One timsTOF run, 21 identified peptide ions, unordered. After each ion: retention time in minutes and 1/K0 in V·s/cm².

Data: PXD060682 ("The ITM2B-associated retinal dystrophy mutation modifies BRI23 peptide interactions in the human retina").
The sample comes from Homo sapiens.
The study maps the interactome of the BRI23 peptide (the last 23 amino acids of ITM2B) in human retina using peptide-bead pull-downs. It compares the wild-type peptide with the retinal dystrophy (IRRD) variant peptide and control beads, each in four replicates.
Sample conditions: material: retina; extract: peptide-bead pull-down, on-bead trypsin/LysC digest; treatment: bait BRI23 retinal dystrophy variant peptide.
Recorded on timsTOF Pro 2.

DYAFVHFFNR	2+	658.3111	12.0	0.959
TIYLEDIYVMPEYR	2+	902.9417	39.3	1.225
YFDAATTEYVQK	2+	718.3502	20.3	1.013
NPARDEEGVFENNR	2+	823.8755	12.7	1.044
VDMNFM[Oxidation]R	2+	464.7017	23.8	0.796
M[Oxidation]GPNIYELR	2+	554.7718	26.5	0.889
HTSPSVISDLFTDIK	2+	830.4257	38.2	1.114
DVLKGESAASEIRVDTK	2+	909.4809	17.8	1.202
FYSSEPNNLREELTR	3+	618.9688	23.8	0.888
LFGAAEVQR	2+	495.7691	17.8	0.850
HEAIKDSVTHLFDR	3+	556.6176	23.1	0.864
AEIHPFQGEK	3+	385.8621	11.7	0.763
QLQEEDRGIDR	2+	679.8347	8.4	0.963
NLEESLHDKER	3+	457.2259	10.1	0.779
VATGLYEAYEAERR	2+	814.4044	22.2	1.122
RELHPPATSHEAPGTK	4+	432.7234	6.7	0.796
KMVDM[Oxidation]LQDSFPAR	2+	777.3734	28.5	1.039
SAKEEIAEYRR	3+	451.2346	9.3	0.768
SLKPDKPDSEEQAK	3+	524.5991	5.6	0.829
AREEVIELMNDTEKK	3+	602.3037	22.4	0.903
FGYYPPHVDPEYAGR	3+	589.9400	25.5	0.887